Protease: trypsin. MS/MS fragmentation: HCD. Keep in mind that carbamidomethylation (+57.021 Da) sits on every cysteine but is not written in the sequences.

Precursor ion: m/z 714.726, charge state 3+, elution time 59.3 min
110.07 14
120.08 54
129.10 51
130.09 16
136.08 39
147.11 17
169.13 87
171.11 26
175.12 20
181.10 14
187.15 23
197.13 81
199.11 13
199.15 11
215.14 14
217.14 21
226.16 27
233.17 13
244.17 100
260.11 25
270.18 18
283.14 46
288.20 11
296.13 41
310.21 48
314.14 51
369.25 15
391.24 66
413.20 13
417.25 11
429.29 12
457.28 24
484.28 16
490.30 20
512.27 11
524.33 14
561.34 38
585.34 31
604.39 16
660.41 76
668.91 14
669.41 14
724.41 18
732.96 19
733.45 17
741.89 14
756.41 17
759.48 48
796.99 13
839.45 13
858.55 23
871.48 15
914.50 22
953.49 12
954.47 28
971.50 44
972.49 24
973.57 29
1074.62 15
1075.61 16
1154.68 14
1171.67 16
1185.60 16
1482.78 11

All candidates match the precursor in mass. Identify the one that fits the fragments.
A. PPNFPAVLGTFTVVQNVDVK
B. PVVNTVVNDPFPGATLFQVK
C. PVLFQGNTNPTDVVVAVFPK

(C)

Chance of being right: 99%
Peaks accounted for: y2 at 244.17, a2 at 169.13, b2 at 197.13, y6 at 660.41, y3 at 391.24, immonium F at 120.08, y1-H2O at 129.10, PTD internal at 314.14, y7 at 759.48, b3 at 310.21, b9 at 971.50, PTD-H2O internal at 296.13, y5 at 561.34, b5 at 585.34, y9 at 973.57, b9-NH3 at 954.47, y2-H2O at 226.16, VA internal at 171.11, b4 at 457.28, y8 at 858.55, y4 at 490.30, VVA internal at 270.18, y1 at 147.11, b7 at 756.41, y11 at 1171.67, y1-NH3 at 130.09, y10 at 1074.62, VVVA internal at 369.25, PT-H2O internal at 181.10, PT internal at 199.11, b8-H2O at 839.45, PTDV internal at 413.20, b9-H2O at 953.49, a4 at 429.29, VAVF internal at 417.25, PTDVV internal at 512.27, VV internal at 199.15